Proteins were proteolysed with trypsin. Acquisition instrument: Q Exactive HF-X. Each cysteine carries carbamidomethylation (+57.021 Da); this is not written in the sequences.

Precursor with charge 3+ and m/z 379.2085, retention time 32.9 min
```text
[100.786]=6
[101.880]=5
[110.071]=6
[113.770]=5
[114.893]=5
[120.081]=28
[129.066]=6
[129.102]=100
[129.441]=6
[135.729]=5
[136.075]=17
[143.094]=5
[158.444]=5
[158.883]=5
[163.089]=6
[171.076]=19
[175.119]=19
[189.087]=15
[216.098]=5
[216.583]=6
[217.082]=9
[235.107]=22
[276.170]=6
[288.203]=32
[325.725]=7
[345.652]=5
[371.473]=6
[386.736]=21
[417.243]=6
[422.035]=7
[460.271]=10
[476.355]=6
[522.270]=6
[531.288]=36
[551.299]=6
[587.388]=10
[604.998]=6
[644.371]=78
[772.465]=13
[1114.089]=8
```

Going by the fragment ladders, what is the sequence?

The precursor's neutral mass is 1134.604 Da, given m/z 379.2085 and charge 3+.

For the y series, read from the C-terminus and start from water plus a proton (19.018):
y1 175.119: +156.101 = R
y2 288.203: +113.084 = L/I
y3 417.243: +129.040 = E
y4 531.288: +114.045 = N
y5 644.371: +113.083 = L/I
y6 772.465: +128.094 = K
Whole peptide (MH+) minus the last y ion: 363.15 = residues not identified by this step

These singly charged ions give only part of the sequence: <363.15>KLNELR. I and L are not distinguished.

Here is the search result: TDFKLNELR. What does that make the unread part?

363.15: TDF, 363.143 by calculation
Calculated mass 1134.603 Da; observed 1134.604 Da.

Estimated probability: 0.99
Matched peaks:
y5: 644.371
y4: 531.288
y2: 288.203
imm F: 120.081
y6^2: 386.736
y1: 175.119
a2: 189.087
y6: 772.465
y7^2: 460.271
b2: 217.082
y3: 417.243
int(FK): 276.170